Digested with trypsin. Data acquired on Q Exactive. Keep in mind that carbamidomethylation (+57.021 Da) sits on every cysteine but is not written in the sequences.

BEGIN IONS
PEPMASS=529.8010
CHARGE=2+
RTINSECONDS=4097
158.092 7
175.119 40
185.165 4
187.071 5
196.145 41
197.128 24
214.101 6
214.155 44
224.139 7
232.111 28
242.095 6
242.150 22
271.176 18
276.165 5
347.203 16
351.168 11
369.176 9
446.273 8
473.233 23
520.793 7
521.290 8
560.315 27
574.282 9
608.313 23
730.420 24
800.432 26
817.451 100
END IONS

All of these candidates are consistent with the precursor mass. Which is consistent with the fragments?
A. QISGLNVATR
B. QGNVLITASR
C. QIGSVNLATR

A, QISGLNVATR. Number of matched b and y ions: 8 for A, 1 for B and 5 for C.

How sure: very high, 99%
Peak assignments:
| m/z | ion |
|---|---|
| 158.092 | y1-NH3 |
| 175.119 | y1 |
| 214.155 | a2 |
| 224.139 | b2-H2O |
| 242.150 | b2 |
| 276.165 | y2 |
| 347.203 | y3 |
| 369.176 | b4-NH3 |
| 446.273 | y4 |
| 520.793 | precursor-H2O^2 |
| 521.290 | precursor-NH3^2 |
| 560.315 | y5 |
| 730.420 | y7 |
| 800.432 | y8-NH3 |
| 817.451 | y8 |